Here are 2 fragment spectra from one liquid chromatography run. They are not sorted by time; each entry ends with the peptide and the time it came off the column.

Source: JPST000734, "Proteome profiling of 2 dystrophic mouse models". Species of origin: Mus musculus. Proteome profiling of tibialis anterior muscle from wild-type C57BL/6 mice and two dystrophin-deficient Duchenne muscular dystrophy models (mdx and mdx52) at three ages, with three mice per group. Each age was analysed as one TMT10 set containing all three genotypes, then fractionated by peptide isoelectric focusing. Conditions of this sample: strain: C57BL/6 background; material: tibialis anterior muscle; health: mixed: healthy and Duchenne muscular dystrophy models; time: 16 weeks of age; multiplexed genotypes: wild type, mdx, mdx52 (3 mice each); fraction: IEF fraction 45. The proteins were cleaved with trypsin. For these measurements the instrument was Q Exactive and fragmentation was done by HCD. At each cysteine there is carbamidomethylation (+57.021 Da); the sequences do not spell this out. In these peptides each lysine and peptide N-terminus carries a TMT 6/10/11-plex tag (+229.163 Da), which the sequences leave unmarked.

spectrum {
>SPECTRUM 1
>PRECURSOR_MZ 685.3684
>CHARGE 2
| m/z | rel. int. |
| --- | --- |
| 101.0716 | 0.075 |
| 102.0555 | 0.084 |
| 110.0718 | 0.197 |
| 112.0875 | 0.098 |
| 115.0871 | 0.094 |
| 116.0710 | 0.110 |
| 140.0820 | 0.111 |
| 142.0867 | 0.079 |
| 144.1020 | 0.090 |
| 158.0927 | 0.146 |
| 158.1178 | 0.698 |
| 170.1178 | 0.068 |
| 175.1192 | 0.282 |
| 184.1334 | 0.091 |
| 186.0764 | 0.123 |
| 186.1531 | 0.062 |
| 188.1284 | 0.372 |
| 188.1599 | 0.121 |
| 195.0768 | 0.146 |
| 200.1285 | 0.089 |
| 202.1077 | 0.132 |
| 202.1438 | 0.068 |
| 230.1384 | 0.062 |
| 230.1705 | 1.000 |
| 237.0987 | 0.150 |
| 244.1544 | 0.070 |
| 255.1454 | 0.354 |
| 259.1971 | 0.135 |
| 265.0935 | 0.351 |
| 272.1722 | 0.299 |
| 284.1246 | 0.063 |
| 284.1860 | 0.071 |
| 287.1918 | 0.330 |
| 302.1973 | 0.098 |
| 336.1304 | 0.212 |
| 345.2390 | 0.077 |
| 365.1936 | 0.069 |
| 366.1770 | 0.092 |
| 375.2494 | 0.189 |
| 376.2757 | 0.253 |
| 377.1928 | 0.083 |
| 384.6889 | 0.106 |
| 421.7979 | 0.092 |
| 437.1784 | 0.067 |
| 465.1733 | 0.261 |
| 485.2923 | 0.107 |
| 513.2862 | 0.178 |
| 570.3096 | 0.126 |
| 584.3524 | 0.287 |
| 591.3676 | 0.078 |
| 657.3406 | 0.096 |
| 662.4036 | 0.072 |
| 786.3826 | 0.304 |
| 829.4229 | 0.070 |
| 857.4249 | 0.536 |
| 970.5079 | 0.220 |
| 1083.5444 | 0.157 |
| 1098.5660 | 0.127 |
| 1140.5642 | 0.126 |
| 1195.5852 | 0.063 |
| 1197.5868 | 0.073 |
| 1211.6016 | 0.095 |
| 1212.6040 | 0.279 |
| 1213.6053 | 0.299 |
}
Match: GPEGSEALQPR (very strong, 99%)
Peak assignments:
- 230.1705: cleaved tag
- 857.4249: b7
- 255.1454: y2-NH3
- 287.1918: b1
- 786.3826: b6
- 272.1722: y2
- 584.3524: y5
- 175.1192: y1
- 970.5079: b8
- 513.2862: b3
- 1083.5444: y10
- 158.0927: y1-NH3
- 259.1971: a1
- 1098.5660: b9
- 570.3096: b4
- 485.2923: a3
- 112.0875: immonium R-NH3
- 657.3406: b5
- 102.0555: immonium E
- 101.0716: immonium Q
- 829.4229: a7
- 284.1246: internal-PEG
Eluted at 25.2 min

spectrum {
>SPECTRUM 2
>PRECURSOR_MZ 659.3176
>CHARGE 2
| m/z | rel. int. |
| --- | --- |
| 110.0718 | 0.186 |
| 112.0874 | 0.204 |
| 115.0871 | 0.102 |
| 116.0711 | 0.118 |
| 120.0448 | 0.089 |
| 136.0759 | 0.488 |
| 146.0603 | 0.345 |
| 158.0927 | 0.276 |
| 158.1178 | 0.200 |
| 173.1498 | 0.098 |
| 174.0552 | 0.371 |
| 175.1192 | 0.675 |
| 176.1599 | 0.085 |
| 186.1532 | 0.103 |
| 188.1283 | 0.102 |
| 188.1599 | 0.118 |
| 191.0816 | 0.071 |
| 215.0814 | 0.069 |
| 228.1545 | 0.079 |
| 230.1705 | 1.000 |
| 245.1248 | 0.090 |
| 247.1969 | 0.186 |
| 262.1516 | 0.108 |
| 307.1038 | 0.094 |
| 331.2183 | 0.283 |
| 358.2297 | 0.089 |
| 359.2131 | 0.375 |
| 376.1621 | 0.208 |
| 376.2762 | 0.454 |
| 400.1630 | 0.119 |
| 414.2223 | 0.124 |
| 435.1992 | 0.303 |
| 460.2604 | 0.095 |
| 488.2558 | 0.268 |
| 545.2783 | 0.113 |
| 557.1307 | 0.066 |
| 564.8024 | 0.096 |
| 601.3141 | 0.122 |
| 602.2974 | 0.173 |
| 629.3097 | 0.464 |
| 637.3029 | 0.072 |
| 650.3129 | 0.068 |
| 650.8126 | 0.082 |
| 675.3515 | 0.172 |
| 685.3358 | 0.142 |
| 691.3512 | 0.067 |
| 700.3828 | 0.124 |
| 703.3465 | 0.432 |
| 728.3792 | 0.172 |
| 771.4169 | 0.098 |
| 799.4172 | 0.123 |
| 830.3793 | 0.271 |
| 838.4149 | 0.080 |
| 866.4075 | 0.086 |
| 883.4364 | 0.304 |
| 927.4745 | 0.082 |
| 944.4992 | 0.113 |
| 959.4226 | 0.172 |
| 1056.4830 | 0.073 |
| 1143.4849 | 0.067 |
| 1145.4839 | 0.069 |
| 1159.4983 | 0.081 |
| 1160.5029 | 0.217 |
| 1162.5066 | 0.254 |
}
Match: EEGGTYW(kyn)SR (strong, 90%)
Peak assignments:
- 230.1705: cleaved tag
- 175.1192: y1
- 136.0759: immonium Y
- 703.3465: b5
- 359.2131: b1
- 435.1992: y3-NH3
- 331.2183: a1
- 158.0927: y1-NH3
- 830.3793: y7
- 488.2558: b2
- 112.0874: immonium R-NH3
- 602.2974: b4
- 675.3515: a5
- 959.4226: y8
- 685.3358: b5-H2O
- 545.2783: b3
- 262.1516: y2
- 460.2604: a2
- 245.1248: y2-NH3
- 866.4075: b6
- 650.8126: parent-H2O 2+ isotope
- 838.4149: a6
- 1056.4830: b7
- 650.3129: parent-H2O 2+
Eluted at 26.6 min